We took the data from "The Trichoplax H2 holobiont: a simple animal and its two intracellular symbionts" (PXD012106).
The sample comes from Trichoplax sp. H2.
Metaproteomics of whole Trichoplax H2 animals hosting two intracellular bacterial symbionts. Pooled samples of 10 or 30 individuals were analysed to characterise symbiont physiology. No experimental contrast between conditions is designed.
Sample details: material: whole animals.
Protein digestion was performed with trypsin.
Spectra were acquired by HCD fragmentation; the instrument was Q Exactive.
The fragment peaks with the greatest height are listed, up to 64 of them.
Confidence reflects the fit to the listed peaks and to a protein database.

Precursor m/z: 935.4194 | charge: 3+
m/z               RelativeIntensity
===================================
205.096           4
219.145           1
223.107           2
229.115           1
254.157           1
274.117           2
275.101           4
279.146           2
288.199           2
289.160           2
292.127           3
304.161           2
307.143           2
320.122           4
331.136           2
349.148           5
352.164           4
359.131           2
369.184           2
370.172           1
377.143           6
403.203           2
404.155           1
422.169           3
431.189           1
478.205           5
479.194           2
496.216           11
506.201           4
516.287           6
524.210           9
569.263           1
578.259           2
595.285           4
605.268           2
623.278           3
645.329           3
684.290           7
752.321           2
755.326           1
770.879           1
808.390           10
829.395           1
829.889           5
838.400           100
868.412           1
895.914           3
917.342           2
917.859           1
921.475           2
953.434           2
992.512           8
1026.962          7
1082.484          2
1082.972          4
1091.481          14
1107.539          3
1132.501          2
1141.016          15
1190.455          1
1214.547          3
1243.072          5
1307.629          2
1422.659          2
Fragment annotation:
internal GF 205.096
y2 289.160
a3 292.127
b3 320.122
a4 349.148
internal FGF 352.164
b4-H2O 359.131
internal DPR 369.184
b4 377.143
y3 403.203
a5 496.216
b5-H2O 506.201
y4 516.287
b5 524.210
internal PRDAE 569.263
a6 595.285
b6-H2O 605.268
b6 623.278
y5 645.329
internal PRDAED 684.290
b7 752.321
y6 808.390
y14-H2O++ 829.395
y14-NH3++ 829.889
y14++ 838.400
y15++ 895.914
y7 921.475
y16++ 953.434
y8 992.512
y17++ 1026.962
y18-H2O++ 1082.484
y18-NH3++ 1082.972
y18++ 1091.481
y9 1107.539
y19-NH3++ 1132.501
y19++ 1141.016
y20++ 1214.547
y21++ 1243.072
Peptide: N(+0.98)GFGFVEFDDPRDAEDAIYELNNR
Match confidence: 0.98
Modifications: deamidation on N1
Molecular formula: C123H174N32O44
Monoisotopic mass: 2803.2362 Da
Precursor error: +0.1 ppm
Explained intensity: 85%
Bonds covered: 16 of 23
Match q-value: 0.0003
Source protein: RRM domain-containing protein (TRIADDRAFT_23659, B3RTL0)
Measured neutral mass: 2803.236 Da